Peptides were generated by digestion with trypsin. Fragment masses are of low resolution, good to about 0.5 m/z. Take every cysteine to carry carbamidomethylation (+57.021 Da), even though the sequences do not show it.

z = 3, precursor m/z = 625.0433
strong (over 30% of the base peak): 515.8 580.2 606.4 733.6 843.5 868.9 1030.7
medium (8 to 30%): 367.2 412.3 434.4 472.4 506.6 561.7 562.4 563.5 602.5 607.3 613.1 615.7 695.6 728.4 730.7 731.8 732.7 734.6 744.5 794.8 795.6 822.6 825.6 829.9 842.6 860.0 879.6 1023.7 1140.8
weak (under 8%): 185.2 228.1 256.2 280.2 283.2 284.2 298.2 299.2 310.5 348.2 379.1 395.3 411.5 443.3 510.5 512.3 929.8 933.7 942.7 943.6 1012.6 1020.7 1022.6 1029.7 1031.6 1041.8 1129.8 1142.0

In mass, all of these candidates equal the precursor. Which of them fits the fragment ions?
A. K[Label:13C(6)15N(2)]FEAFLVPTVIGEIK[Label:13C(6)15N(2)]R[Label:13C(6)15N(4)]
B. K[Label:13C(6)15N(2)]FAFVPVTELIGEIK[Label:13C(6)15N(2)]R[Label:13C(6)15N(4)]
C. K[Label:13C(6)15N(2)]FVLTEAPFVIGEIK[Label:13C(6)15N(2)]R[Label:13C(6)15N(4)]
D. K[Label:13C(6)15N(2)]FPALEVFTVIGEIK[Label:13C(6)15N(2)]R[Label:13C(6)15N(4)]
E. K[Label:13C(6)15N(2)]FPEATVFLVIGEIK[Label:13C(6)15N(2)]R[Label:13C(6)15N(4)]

A
Matches among the b and y ions: 19 for A, 10 for B, 12 for C, 14 for D and 12 for E.

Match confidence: secure
Peak assignments:
  515.8 y9^2+
  868.9 y15^2+
  843.5 b7
  580.2 y15^3+
  1030.7 y9
  733.6 y6
  744.5 b6
  795.6 y14^2+
  613.1 y11-H2O^2+
  1140.8 b10
  563.5 y4
  602.5 y5-H2O
  695.6 y12^2+
  434.4 y3
  734.6 y6 13C
  825.6 b7-H2O
  1023.7 b9-H2O
  512.3 b9-H2O^2+
  185.2 y1
  395.3 b3-H2O
  933.7 y8
  1031.6 y9 13C
  1041.8 b9
  1129.8 y10
  1142.0 b10 13C